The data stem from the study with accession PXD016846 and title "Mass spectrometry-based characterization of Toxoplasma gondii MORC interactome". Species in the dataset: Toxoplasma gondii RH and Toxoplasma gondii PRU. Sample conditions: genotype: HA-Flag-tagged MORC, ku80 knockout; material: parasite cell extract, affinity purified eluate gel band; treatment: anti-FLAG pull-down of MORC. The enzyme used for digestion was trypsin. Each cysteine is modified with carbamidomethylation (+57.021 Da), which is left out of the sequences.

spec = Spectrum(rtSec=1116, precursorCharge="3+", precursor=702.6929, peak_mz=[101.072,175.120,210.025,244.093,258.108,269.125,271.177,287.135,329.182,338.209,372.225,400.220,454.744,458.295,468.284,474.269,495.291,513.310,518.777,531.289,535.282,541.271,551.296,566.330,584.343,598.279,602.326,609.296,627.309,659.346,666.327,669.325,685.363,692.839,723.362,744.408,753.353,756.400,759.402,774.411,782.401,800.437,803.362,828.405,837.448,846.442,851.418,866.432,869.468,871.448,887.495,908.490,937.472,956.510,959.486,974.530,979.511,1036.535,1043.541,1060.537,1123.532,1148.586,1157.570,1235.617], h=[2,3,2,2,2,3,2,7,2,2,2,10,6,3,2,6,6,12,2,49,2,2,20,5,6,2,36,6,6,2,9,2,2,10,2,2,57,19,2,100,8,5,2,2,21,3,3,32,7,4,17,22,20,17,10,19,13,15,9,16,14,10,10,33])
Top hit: ASQLLASEASSSSLATAGGELR
Conf.: 99%
Other possibilities: -
Modified residues: none
Error: -1.5 ppm
Matched intensity: 62%
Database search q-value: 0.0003
Source protein: PHD-finger domain-containing protein (BN1205_024690, V4ZPR2)
Protein positions: 122-143
Taxon: Toxoplasma gondii
Residues whose order the peaks leave open: A1-Q3, S7-A9, A15-T16, G19-L21
What each peak is:
ion	m/z
imm(Q)	101.072
y1	175.120
internal GGE	244.093
b3-H2O	269.125
y2-NH3	271.177
b3	287.135
internal SQL	329.182
a4	372.225
b4	400.220
y4	474.269
b5-H2O	495.291
b5	513.310
y5	531.289
b6-H2O	566.330
b6	584.343
y6	602.326
y7-H2O	685.363
y16-NH3 2+	753.353
y8-H2O	756.400
y8	774.411
b8-H2O	782.401
b9	871.448
y9	887.495
y10-H2O	956.510
y10	974.530
y11-H2O	1043.541
y12	1148.586
y13	1235.617
Likely co-fragmented peptide: KGEQPSPIAAGEALSDYAAAR (3+), giving y5 551.296, b6 627.309, b8 837.448, y8 866.432, b9 908.490, y9 937.472, y11 1123.532